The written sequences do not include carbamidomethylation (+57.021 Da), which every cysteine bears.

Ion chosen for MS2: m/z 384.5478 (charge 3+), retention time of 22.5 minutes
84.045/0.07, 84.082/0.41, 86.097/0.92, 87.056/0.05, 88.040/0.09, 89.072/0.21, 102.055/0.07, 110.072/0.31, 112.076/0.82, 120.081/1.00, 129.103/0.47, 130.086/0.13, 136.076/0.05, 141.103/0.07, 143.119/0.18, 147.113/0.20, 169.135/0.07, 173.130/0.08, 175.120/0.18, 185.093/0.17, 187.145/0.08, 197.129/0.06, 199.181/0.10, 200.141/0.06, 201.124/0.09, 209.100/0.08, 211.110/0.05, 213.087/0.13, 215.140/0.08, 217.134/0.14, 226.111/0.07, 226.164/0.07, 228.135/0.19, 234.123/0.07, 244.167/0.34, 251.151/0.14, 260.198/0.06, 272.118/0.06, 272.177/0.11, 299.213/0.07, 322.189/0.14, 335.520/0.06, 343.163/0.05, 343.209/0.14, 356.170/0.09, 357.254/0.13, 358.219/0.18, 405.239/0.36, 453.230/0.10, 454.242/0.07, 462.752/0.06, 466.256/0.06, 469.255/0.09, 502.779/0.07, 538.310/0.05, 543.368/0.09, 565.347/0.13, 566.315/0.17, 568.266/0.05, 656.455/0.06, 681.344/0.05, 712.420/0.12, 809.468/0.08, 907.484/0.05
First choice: SPGTPRPPGASK (prob. 0.90)
Modifications: none
Monoisotopic mass: 1150.6095 Da
Precursor error: +10.5 ppm
Bond coverage: 4 of 11
Source protein: Coiled-coil domain-containing protein 9 (CCDC9, Q9Y3X0)
Location: 80-91
Taxon: Homo sapiens
Observed mass: 1150.622 Da
Annotated peaks: 129.103 = y1-H2O+; 84.082 = imm(K-NH3); 405.239 = y8++; 147.113 = y1+; 185.093 = b2+; 130.086 = y1-NH3+; 712.420 = y7+; 809.468 = y8+; 343.163 = b4+

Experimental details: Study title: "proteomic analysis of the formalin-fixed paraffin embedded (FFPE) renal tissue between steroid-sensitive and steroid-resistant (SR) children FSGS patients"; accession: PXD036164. The sample is from Homo sapiens. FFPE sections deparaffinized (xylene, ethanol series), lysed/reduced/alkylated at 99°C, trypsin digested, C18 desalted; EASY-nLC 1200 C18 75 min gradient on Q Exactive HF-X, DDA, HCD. Sample conditions: material: kidney biopsy, formalin-fixed paraffin-embedded; clinical group: focal segmental glomerulosclerosis (children). The peptides result from digestion with trypsin. Fragment ions were generated by HCD.